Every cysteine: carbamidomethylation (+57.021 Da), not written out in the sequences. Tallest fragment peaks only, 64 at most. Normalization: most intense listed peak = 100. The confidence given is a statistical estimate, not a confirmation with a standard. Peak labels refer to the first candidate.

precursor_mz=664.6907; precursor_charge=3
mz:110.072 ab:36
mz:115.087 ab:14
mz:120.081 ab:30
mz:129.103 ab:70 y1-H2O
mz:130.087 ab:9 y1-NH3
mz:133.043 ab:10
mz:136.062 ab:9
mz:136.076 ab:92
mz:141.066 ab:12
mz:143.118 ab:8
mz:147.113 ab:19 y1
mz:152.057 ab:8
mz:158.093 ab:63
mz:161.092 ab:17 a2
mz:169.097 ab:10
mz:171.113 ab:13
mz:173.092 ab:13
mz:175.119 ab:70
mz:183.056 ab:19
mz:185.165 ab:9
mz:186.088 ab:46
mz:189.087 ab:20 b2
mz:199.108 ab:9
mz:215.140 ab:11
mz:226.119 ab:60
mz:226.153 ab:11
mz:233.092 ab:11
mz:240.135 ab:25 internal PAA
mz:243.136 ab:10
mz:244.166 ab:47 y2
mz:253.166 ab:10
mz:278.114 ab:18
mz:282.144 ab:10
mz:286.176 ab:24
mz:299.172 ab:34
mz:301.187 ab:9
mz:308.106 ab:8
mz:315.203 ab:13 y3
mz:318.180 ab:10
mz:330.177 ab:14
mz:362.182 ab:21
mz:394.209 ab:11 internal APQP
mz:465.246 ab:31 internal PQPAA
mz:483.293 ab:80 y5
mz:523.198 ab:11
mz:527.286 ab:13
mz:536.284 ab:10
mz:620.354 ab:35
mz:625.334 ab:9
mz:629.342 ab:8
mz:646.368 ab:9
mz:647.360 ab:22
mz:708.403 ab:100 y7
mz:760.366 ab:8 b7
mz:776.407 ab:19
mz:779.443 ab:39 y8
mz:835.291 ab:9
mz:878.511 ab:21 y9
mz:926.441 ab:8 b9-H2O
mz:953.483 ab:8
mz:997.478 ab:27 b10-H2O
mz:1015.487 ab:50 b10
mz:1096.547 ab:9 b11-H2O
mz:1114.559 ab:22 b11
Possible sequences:
1) TSMNKPTPSAVVAPQPAAPK | very high
Mods: none; Calculated monoisotopic mass: 1991.0510 Da; Matched intensity: 41%; Stretches of unproven order: T1-S2, M3-T7, P8-A10, P14-Q15, P16-A17

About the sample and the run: Organisms in this study: Spodoptera frugiperda and Trichoplusia ni. Digest: trypsin. Multiply charged fragments may be listed at their singly charged m/z, since the data were charge-deconvoluted.